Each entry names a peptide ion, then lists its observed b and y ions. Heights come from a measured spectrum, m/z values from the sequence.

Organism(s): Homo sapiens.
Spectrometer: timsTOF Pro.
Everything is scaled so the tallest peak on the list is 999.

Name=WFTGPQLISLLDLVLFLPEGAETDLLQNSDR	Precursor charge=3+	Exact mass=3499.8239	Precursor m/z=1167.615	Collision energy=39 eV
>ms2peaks
290.146 = 165 [y2];
334.155 = 210 [b2];
377.178 = 127 [y3];
435.203 = 122 [b3];
491.221 = 219 [y4];
492.224 = 258 [b4];
619.279 = 486 [y5];
717.336 = 58 [b6];
732.363 = 264 [y6];
772.863 = 999 [y14 2+];
829.405 = 41 [y15 2+];
830.420 = 187 [b7];
845.448 = 623 [y7];
902.939 = 163 [y16 2+];
943.504 = 327 [b8];
959.481 = 127 [y17 2+];
960.474 = 161 [y8];
1009.015 = 142 [y18 2+];
1061.522 = 146 [y9];
1065.557 = 135 [y19 2+];
1123.071 = 230 [y20 2+];
1143.620 = 191 [b10];
1190.565 = 114 [y10];
1256.704 = 56 [b11];
1261.602 = 112 [y11];
1318.623 = 195 [y12];
1371.731 = 86 [b12];
1544.719 = 148 [y14];
1583.883 = 208 [b14]

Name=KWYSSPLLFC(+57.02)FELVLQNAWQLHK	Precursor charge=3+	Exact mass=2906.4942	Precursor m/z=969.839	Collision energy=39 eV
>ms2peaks
283.142 = 837 [b4 2+];
478.245 = 999 [b3];
652.309 = 587 [b5];
675.388 = 587 [y11 2+];
711.394 = 209 [y5];
893.459 = 661 [y14 2+];
1080.077 = 716 [y17 2+];
1122.598 = 263 [b9];
1128.604 = 803 [y18 2+]

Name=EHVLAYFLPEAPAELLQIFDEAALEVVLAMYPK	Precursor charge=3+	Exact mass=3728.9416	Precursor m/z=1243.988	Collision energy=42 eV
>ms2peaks
244.166 = 999 [y2];
267.109 = 99 [b2];
407.229 = 863 [y3];
538.269 = 214 [y4];
550.298 = 288 [b5];
600.308 = 210 [b10 2+];
609.307 = 826 [y5];
635.827 = 625 [b11 2+];
684.353 = 567 [b12 2+];
713.362 = 292 [b6];
719.872 = 501 [b13 2+];
722.391 = 193 [y6];
784.393 = 485 [b14 2+];
821.459 = 177 [y7];
840.935 = 419 [b15 2+];
848.437 = 263 [y15 2+];
860.430 = 210 [b7];
920.527 = 514 [y8];
961.507 = 390 [b17 2+];
973.514 = 288 [b8];
1018.049 = 596 [b18 2+];
1049.570 = 251 [y9];
1091.583 = 498 [b19 2+];
1149.096 = 423 [b20 2+];
1162.654 = 230 [y10];
1213.618 = 650 [b21 2+];
1230.658 = 243 [y22 2+];
1233.691 = 300 [y11];
1249.136 = 382 [b22 2+];
1270.647 = 189 [b11];
1284.655 = 485 [b23 2+];
1304.728 = 136 [y12];
1438.737 = 95 [b13];
1455.252 = 259 [b26 2+];
1548.798 = 37 [y14]

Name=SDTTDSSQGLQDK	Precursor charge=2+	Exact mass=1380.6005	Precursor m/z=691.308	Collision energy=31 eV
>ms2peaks
560.304 = 999 [y5];
688.362 = 547 [y6];
862.427 = 584 [y8];
977.453 = 484 [y9];
1078.501 = 377 [y10]

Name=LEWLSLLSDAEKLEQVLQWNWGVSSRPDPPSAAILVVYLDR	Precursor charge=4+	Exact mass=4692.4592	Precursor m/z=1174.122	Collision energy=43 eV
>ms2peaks
403.230 = 701 [y3];
665.362 = 443 [y5];
707.409 = 500 [y13 2+];
742.413 = 491 [b6];
927.996 = 919 [b16 2+];
984.538 = 999 [b17 2+];
1048.567 = 596 [b18 2+];
1057.556 = 580 [b9];
1141.607 = 459 [b19 2+];
1206.637 = 193 [y22 2+];
1257.636 = 532 [b11];
1363.706 = 443 [y24 2+];
1413.810 = 201 [y13]

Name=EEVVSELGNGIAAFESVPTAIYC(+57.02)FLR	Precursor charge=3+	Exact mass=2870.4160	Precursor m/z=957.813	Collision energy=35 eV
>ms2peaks
358.161 = 728 [b3];
457.229 = 588 [b4];
544.261 = 467 [b5];
570.797 = 532 [y9 2+];
673.304 = 467 [b6];
728.369 = 691 [y12 2+];
758.365 = 420 [y5];
786.388 = 999 [b7];
871.449 = 728 [y6];
957.452 = 793 [b9];
1043.525 = 616 [y19 2+];
1127.558 = 560 [b11];
1140.587 = 476 [y9];
1239.655 = 261 [y10]

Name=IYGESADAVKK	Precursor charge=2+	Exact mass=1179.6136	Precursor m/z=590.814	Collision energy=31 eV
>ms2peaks
275.208 = 506 [y2];
277.155 = 546 [b2];
334.176 = 340 [b3];
374.276 = 686 [y3];
445.313 = 659 [y4];
560.340 = 127 [y5];
631.377 = 693 [y6];
718.409 = 200 [y7];
847.452 = 286 [y8];
904.473 = 999 [y9];
1067.537 = 733 [y10]

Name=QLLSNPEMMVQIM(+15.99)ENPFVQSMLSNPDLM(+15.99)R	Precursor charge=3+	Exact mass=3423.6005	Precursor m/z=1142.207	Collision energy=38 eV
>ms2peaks
647.318 = 942 [y5];
848.393 = 571 [y7];
961.477 = 321 [y8];
1141.534 = 507 [y19 2+];
1143.554 = 785 [b10];
1179.550 = 999 [y10];
1271.612 = 492 [b11]

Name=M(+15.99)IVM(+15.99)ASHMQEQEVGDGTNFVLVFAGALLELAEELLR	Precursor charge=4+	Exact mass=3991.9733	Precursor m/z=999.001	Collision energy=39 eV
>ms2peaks
288.203 = 500 [y2];
360.195 = 633 [b3];
401.287 = 676 [y3];
530.330 = 879 [y4];
543.314 = 148 [y9 2+];
595.754 = 577 [b10 2+];
599.856 = 865 [y10 2+];
659.372 = 837 [y5];
659.783 = 732 [b11 2+];
665.300 = 612 [b6];
699.404 = 879 [y13 2+];
724.304 = 535 [b12 2+];
730.409 = 725 [y6];
772.938 = 732 [y14 2+];
773.839 = 457 [b13 2+];
802.349 = 542 [b14 2+];
802.359 = 999 [b7];
822.472 = 408 [y15 2+];
843.493 = 302 [y7];
859.863 = 739 [b15 2+];
888.373 = 971 [b16 2+];
933.399 = 563 [b8];
972.536 = 506 [y8];
995.919 = 267 [b18 2+];
1061.458 = 373 [b9];
1069.453 = 415 [b19 2+];
1085.620 = 162 [y9];
1118.987 = 204 [b20 2+];
1175.529 = 549 [b21 2+];
1198.704 = 232 [y10];
1224.163 = 232 [y23 2+];
1269.741 = 549 [y11];
1326.763 = 225 [y12];
1338.218 = 302 [y25 2+];
1362.627 = 302 [b25 2+];
1454.688 = 77 [b27 2+];
1544.868 = 84 [y14];
1546.670 = 359 [b13]

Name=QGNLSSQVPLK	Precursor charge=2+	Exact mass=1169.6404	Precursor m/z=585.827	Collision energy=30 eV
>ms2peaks
260.197 = 243 [y2];
300.130 = 518 [b3];
357.250 = 999 [y3];
413.214 = 253 [b4];
456.318 = 373 [y4];
500.246 = 156 [b5];
584.377 = 387 [y5];
587.278 = 90 [b6];
671.409 = 981 [y6];
715.337 = 257 [b7];
758.441 = 702 [y7];
814.405 = 177 [b8];
871.525 = 492 [y8];
911.458 = 300 [b9];
985.568 = 210 [y9];
1042.589 = 261 [y10]

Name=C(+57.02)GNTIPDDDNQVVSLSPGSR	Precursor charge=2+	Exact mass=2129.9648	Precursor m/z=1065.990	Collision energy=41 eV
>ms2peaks
416.225 = 586 [y4];
433.150 = 239 [b4];
546.234 = 999 [b5];
703.373 = 560 [y7];
802.442 = 317 [y8];
873.341 = 195 [b8];
1585.745 = 195 [y15]

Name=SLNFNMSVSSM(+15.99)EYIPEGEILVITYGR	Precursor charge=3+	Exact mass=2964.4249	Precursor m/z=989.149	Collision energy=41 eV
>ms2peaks
315.166 = 860 [b3];
395.204 = 738 [y3];
496.251 = 860 [y4];
609.336 = 615 [y5];
673.869 = 999 [y12 2+];
708.404 = 776 [y6];
730.411 = 799 [y13 2+];
821.488 = 323 [y7];
893.419 = 85 [b8];
980.451 = 792 [b9];
1120.636 = 184 [y10];
1343.561 = 230 [b12];
1346.731 = 730 [y12];
1506.624 = 638 [b13]

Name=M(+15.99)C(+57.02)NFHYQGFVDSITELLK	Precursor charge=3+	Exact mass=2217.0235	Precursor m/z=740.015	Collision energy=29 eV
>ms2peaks
308.073 = 818 [b2];
353.625 = 890 [b5 2+];
373.281 = 699 [y3];
422.116 = 681 [b3];
499.186 = 736 [b7 2+];
527.697 = 599 [b8 2+];
601.231 = 999 [b9 2+];
603.371 = 708 [y5];
611.340 = 981 [y11 2+];
650.766 = 954 [b10 2+];
706.244 = 608 [b5];
716.455 = 500 [y6];
756.901 = 763 [y13 2+];
898.965 = 718 [y15 2+];
918.514 = 736 [y8];
923.382 = 618 [b15 2+];
1017.583 = 263 [y9];
1221.672 = 500 [y11]